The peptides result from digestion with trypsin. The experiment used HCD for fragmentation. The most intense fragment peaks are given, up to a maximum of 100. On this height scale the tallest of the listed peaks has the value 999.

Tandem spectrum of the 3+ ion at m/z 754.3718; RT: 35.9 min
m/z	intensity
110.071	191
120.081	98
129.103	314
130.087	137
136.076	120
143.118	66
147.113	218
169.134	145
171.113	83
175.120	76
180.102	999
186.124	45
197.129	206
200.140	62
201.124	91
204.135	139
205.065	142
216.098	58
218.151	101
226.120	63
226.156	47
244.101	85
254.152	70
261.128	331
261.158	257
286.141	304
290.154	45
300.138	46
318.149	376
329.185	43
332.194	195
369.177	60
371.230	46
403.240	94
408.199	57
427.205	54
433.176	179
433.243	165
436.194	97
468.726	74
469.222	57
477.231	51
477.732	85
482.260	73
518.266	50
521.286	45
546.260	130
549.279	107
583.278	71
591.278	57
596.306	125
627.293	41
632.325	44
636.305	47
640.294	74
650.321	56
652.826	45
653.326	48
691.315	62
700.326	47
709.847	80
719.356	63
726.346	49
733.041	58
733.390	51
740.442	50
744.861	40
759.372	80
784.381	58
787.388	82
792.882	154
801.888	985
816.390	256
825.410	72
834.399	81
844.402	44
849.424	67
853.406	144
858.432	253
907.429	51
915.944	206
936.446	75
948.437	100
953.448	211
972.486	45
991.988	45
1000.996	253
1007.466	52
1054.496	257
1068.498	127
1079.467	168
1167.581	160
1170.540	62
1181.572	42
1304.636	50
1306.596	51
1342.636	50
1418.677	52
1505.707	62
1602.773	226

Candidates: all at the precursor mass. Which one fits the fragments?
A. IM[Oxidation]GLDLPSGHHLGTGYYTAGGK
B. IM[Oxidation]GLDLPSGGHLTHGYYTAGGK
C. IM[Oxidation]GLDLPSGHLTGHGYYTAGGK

Chosen: B (IM[Oxidation]GLDLPSGGHLTHGYYTAGGK). Matched ions (b and y): 20 for A, 25 for B and 22 for C.

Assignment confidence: confident, 99%
Ion assignments:
- 147.113: y1
- 204.135: y2
- 261.158: y3
- 332.194: y4
- 433.243: y5
- 596.306: y6
- 759.372: y7
- 816.390: y8
- 953.448: y9
- 477.231: y9^2+
- 1054.496: y10
- 1167.581: y11
- 1304.636: y12
- 652.826: y12^2+
- 1418.677: y14
- 709.847: y14^2+
- 1505.707: y15
- 1602.773: y16
- 801.888: y16^2+
- 858.432: y17^2+
- 915.944: y18^2+
- 972.486: y19^2+
- 261.128: b2
- 318.149: b3
- 546.260: b5
- 129.103: y1-H2O
- 130.087: y1-NH3
- 186.124: y2-H2O
- 792.882: y16-H2O^2+
- 849.424: y17-H2O^2+
- 907.429: y18-NH3^2+
- 197.129: b2-CH4SO
- 254.152: b3-CH4SO
- 300.138: b3-H2O
- 482.260: b5-CH4SO
- 290.154: a3
- 518.266: a5
- 733.041: precursor-CH4SO^3+
- 143.118: internal-GL-CO
- 171.113: internal-GL
- 205.065: internal-M[Oxidation]G
- 286.141: internal-GLD
- 433.176: internal-M[Oxidation]GLD
- 436.194: internal-PSGGH
- 549.279: internal-PSGGHL
- 110.071: immonium H
- 136.076: immonium Y
- 653.326: y12^2+ M+1